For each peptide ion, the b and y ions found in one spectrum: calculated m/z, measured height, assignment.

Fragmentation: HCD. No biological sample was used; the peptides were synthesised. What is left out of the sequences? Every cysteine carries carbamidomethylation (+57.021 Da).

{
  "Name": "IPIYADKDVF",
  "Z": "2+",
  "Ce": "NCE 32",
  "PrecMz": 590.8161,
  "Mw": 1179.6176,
  "mass": [166.086, 211.144, 265.155, 324.228, 458.742, 487.292, 508.277, 534.274, 623.304, 694.341, 857.404, 916.477, 970.488, 1015.546, 1067.541],
  "intensity": [28, 100, 10, 8, 5, 6, 16, 72, 13, 32, 89, 15, 28, 32, 18],
  "assignment": ["y(1)", "b(2)", "y(2)", "b(3)", "b(8)^2", "b(4)", "y(4)", "y(9)^2", "y(5)", "y(6)", "y(7)", "b(8)", "y(8)", "b(9)", "y(9)"]
}

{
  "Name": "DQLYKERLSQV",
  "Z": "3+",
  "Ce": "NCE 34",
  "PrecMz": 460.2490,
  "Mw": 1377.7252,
  "mass": [118.086, 244.093, 357.177, 430.253, 446.261, 467.243, 511.785, 523.785, 567.301, 568.327, 602.362, 731.405, 859.500],
  "intensity": [39, 100, 16, 5, 2, 11, 6, 4, 14, 7, 2, 4, 5],
  "assignment": ["y(1)", "b(2)", "b(3)", "y(7)^2", "y(4)", "b(7)^2", "y(8)^2", "b(8)^2", "b(9)^2", "y(9)^2", "y(5)", "y(6)", "y(7)"]
}

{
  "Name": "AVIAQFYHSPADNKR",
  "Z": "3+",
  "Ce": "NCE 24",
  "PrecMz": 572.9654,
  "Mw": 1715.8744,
  "mass": [171.113, 175.119, 284.197, 355.234, 417.257, 462.736, 544.268, 617.802, 681.831, 700.374, 717.350, 773.892, 787.406, 924.465],
  "intensity": [21, 3, 8, 3, 1, 3, 4, 11, 18, 4, 64, 100, 3, 1],
  "assignment": ["b(2)", "y(1)", "b(3)", "b(4)", "y(3)", "y(8)^2", "y(9)^2", "y(10)^2", "y(11)^2", "y(6)", "y(12)^2", "y(13)^2", "y(7)", "y(8)"]
}

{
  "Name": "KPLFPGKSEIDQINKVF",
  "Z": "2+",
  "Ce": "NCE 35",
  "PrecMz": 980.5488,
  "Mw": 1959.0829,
  "mass": [166.086, 226.155, 265.155, 339.239, 393.250, 486.307, 507.293, 549.321, 583.360, 596.814, 606.835, 620.377, 640.382, 670.864, 737.899, 748.435, 768.477, 784.428, 848.475, 863.462, 898.009, 916.501, 984.551, 1097.635, 1192.621, 1212.662, 1340.721, 1453.805, 1474.790],
  "intensity": [3, 28, 3, 29, 18, 100, 9, 5, 7, 2, 11, 2, 5, 10, 2, 4, 6, 7, 6, 2, 15, 2, 4, 5, 2, 11, 7, 4, 4],
  "assignment": ["y(1)", "b(2)", "y(2)", "b(3)", "y(3)", "b(4)", "y(4)", "b(10)^2", "b(5)", "y(10)^2", "b(11)^2", "y(5)", "b(6)", "b(12)^2", "y(13)^2", "y(6)", "b(7)", "b(14)^2", "b(15)^2", "y(7)", "b(16)^2", "y(16)^2", "b(9)", "b(10)", "y(10)", "b(11)", "b(12)", "b(13)", "y(13)"]
}

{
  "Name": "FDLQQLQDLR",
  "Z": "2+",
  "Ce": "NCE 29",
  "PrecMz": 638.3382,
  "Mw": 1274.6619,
  "mass": [175.119, 263.103, 288.203, 376.187, 403.230, 450.749, 504.245, 507.291, 531.289, 632.304, 644.373, 745.388, 772.431, 900.490, 1013.574, 1128.601],
  "intensity": [13, 54, 52, 19, 23, 6, 10, 6, 43, 10, 69, 4, 100, 56, 25, 14],
  "assignment": ["y(1)", "b(2)", "y(2)", "b(3)", "y(3)", "y(7)^2", "b(4)", "y(8)^2", "y(4)", "b(5)", "y(5)", "b(6)", "y(6)", "y(7)", "y(8)", "y(9)"]
}

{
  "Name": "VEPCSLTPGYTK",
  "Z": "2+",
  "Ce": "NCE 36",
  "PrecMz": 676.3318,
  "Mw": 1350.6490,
  "mass": [147.113, 229.118, 248.160, 411.224, 468.245, 513.750, 562.276, 565.298, 666.346, 779.430, 866.462, 1026.492, 1123.545],
  "intensity": [7, 13, 15, 6, 6, 2, 24, 100, 24, 8, 36, 27, 12],
  "assignment": ["y(1)", "b(2)", "y(2)", "y(3)", "y(4)", "y(9)^2", "y(10)^2", "y(5)", "y(6)", "y(7)", "y(8)", "y(9)", "y(10)"]
}

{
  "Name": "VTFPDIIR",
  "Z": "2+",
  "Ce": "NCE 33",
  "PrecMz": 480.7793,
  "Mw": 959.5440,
  "mass": [175.119, 201.123, 288.203, 307.187, 380.721, 401.287, 516.314, 613.367, 760.435, 861.483],
  "intensity": [7, 15, 2, 36, 7, 21, 16, 100, 49, 24],
  "assignment": ["y(1)", "b(2)", "y(2)", "y(5)^2", "y(6)^2", "y(3)", "y(4)", "y(5)", "y(6)", "y(7)"]
}